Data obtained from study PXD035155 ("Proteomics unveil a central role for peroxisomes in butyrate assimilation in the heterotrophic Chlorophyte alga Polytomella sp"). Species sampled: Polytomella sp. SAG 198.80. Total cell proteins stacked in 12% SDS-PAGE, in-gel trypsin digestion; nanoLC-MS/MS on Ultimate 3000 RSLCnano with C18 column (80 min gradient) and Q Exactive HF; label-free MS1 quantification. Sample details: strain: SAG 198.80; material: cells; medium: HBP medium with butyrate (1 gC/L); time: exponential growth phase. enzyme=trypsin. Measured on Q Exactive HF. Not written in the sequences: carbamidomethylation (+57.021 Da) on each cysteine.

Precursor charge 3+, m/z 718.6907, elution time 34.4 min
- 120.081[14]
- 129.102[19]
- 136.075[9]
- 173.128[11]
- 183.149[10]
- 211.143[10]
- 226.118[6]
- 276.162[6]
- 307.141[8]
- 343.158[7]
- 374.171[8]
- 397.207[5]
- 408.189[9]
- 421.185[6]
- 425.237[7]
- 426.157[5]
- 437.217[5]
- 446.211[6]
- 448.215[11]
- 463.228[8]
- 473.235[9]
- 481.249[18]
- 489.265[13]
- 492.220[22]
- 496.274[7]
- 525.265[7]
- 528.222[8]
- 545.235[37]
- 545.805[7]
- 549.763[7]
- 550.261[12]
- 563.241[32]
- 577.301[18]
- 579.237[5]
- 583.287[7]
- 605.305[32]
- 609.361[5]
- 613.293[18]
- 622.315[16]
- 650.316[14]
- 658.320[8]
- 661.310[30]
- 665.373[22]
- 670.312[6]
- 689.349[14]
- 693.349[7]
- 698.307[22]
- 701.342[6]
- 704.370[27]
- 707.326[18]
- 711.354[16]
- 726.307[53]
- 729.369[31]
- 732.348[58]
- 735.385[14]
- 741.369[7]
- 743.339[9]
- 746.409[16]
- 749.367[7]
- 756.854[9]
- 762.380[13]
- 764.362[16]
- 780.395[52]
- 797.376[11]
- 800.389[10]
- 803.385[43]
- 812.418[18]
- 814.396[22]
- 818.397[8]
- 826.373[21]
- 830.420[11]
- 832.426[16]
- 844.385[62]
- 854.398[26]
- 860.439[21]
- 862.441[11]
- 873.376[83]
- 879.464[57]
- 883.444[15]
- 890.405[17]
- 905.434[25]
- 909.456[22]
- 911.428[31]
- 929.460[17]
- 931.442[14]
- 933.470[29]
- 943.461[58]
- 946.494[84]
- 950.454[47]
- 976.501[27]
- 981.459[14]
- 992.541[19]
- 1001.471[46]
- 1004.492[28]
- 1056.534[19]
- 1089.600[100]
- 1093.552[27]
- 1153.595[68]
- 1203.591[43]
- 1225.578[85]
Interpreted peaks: y3 +NM(+15.99)K (408.189); y5 +IH (658.320); y6 +A (729.369); y7 +D (844.385); y8 +V (943.461); y9 +L (1056.534); y10 +P (1153.595); y10²⁺ (577.301); b4 (448.215); b5 +D (563.241); b6 +Y (726.307); b7 +F (873.376); b8 +K (1001.471); b9²⁺ +P (549.763); b17²⁺ (1004.492); y1-H2O (129.102); y4-CH4SO (481.249); y4-NH3 (528.222); y6-CH4SO (665.373); y7-CH4SO (780.395); y7-H2O (826.373); y8-CH4SO (879.464); y8-H2O²⁺ (463.228); y9-CH4SO (992.541); y10-CH4SO (1089.600); y15-NH3²⁺ (909.456); b5-H2O (545.235); a6 (698.307); int PLVD (425.237); int PLVDA (496.274); int PLVDAI (609.361); F immonium (120.081); Y immonium (136.075)
Plausible peptides:
  FGDKDYFKPLVDAIHNM(+15.99)K - 99%
Monoisotopic mass: 2153.0616 Da
Precursor error: -5.2 ppm
From protein: Alpha-1,4 glucan phosphorylase (PPAR00522_LOCUS10682, A0A7S0V133)
Observed mass: 2153.050 Da
Stretches of unproven order: F1-K4, I14-H15, N16-M17